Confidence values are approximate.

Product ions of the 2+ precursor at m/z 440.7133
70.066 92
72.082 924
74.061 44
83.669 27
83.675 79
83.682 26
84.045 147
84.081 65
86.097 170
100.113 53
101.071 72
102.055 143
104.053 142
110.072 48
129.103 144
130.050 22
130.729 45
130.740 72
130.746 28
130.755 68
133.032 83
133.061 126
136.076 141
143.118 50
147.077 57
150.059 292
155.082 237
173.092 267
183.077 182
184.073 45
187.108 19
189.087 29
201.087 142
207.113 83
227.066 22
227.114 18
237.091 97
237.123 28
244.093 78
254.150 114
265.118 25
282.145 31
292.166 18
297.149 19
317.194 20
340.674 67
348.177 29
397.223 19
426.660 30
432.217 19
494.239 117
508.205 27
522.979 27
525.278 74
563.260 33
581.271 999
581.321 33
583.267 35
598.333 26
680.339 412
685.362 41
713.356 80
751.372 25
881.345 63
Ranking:
1. EAVSRTSM (confidence 0.99)
Modifications: none; Chemical formula: C34H61N11O14S; Theoretical neutral mass: 879.4120 Da; Mass error: +0.0 ppm; Matched intensity: 63%; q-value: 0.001; Order not fixed by the main ion series: R5-T6
Assigned peaks:
| m/z | ion |
|---|---|
| 72.08 | V immonium |
| 74.06 | T immonium |
| 84.05 | E-H2O immonium |
| 102.06 | a1 |
| 104.05 | M immonium |
| 150.06 | y1 |
| 173.09 | a2 |
| 183.08 | b2-H2O |
| 187.11 | internal-VS |
| 189.09 | internal-TS |
| 201.09 | b2 |
| 237.09 | y2 |
| 282.15 | b3-H2O |
| 340.67 | y6^2 |
| 432.22 | internal-SRTS |
| 494.24 | y4 |
| 525.28 | b5-H2O |
| 563.26 | y5-H2O |
| 581.27 | y5 |
| 680.34 | y6 |
| 713.36 | b7-H2O |
| 751.37 | y7 |

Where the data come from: Derived from Homo sapiens. The sample: material: lung tumor tissue; clinical group: non-small cell lung carcinoma; extract: MHC class I immunoprecipitation (W6/32), eluted peptides. Proteolytic digestion was not part of the sample preparation. Data acquired on orbitrap.